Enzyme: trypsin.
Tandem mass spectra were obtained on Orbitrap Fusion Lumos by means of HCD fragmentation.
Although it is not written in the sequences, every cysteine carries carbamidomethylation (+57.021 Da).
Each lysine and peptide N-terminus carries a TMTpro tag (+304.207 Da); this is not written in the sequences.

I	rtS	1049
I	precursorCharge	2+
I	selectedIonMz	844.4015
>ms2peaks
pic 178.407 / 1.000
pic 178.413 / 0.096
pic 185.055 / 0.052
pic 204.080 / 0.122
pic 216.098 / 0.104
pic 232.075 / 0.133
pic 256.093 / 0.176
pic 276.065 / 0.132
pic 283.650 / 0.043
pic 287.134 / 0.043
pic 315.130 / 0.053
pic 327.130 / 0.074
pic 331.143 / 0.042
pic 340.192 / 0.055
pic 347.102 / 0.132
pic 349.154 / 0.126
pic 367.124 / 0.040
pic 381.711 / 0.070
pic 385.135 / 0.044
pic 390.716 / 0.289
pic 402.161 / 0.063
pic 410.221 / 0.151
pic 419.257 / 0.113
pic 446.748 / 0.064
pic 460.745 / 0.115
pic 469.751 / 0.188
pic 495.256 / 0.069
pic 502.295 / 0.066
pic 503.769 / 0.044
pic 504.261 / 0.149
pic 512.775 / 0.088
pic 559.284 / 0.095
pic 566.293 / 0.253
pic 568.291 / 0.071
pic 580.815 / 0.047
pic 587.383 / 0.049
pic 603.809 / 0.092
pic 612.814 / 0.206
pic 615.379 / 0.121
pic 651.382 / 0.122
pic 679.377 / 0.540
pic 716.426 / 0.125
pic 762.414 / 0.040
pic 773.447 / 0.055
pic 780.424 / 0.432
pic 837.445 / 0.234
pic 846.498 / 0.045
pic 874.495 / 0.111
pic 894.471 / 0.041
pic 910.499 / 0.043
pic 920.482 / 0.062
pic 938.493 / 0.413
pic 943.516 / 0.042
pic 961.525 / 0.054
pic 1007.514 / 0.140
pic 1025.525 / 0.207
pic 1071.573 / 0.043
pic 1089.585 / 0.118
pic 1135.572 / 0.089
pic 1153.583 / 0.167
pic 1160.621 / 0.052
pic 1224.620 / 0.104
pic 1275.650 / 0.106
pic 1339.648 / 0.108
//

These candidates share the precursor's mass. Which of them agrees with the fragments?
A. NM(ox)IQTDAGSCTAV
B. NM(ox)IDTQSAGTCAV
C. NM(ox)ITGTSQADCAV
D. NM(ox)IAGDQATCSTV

Candidate C. Matches (b and y ions) = 3 for A, 5 for B, 11 for C and 3 for D.

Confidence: secure
Peak annotations: y3 at 349.154 | b1 at 419.257 | b2 at 566.293 | b3 at 679.377 | b4 at 780.424 | b5 at 837.445 | b6 at 938.493 | b7 at 1025.525 | b8 at 1153.583 | b9 at 1224.620 | b10 at 1339.648 | y3-H2O at 331.143 | b2-CH4SO at 502.295 | b3-CH4SO at 615.379 | b4-CH4SO at 716.426 | b4-H2O at 762.414 | b5-CH4SO at 773.447 | b6-CH4SO at 874.495 | b6-H2O at 920.482 | b7-CH4SO at 961.525 | b7-H2O at 1007.514 | b8-CH4SO at 1089.585 | b8-H2O at 1135.572 | b9-CH4SO at 1160.621 | b10-CH4SO at 1275.650 | a3 at 651.382 | a6 at 910.499 | internal SQA at 287.134 | internal QAD at 315.130 | internal ADC at 347.102 | internal SQAD at 402.161